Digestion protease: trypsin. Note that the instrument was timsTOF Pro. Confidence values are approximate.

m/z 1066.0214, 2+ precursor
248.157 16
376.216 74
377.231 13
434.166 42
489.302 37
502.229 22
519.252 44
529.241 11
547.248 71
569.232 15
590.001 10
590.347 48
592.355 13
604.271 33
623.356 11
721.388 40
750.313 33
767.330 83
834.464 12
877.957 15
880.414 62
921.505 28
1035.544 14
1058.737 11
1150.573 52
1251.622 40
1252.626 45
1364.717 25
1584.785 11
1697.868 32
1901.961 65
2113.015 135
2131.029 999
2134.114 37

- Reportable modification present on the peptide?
  No.

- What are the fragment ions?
  y_2 at 248.157, y_4 at 376.216, y_5 at 489.302, y_6 at 590.347, y_7 at 721.388, y_8 at 834.464, y_9 at 921.505, y_10 at 1035.544, y_11 at 1150.573, y_12 at 1251.622, y_15 at 1584.785, y_16 at 1697.868, y_17^2+ at 877.957, y_18 at 1901.961, b_4 at 434.166, b_5 at 547.248, b_6 at 604.271, b_7 at 767.330, b_8 at 880.414, b_5-H2O at 529.241, b_7-NH3 at 750.313, a_5 at 519.252, prec at 2131.029, y_12 M+1 at 1252.626

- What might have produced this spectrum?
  {"NDFGLGYITDNSLMTIGATK": 0.99}

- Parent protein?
  Uncharacterized protein (A0A8C1RB71, Cyprinus carpio), residues 127 to 146 (other genes whose proteins hold it: 3).